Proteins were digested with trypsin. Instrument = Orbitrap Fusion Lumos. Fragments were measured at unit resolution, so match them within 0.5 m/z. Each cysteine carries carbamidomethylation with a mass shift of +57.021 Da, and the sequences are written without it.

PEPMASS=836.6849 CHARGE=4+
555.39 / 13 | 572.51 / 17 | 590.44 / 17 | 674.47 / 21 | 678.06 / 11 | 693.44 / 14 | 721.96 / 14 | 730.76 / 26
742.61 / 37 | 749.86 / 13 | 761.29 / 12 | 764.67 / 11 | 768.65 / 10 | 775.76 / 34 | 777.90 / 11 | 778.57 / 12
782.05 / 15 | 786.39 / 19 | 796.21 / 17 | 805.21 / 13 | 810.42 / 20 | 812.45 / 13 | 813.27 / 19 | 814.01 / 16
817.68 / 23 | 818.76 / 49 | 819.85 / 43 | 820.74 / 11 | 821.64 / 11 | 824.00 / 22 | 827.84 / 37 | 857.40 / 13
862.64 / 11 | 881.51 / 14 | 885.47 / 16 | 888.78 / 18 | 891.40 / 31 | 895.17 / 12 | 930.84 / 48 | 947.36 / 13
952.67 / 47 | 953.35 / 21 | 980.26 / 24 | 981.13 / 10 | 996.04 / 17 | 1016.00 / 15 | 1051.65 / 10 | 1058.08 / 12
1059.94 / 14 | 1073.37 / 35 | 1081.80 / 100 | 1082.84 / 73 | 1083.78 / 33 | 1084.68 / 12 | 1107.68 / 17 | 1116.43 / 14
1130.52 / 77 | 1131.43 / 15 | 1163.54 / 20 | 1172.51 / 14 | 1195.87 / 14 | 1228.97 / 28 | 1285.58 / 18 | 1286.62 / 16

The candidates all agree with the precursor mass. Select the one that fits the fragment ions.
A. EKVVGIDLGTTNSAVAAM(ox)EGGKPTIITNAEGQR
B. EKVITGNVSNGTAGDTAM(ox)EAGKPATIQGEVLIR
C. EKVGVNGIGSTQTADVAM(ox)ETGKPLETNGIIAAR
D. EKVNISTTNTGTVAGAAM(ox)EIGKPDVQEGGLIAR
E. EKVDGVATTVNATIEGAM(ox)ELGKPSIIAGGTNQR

A, which is EKVVGIDLGTTNSAVAAM(ox)EGGKPTIITNAEGQR.

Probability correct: 99%
Assignments: {"y6": 674.47, "y17^2": 895.17, "y18^2": 930.84, "y22^2": 1116.43, "b16^2": 778.57, "b17^2": 814.01, "b22^2": 1073.37, "b25^2": 1228.97}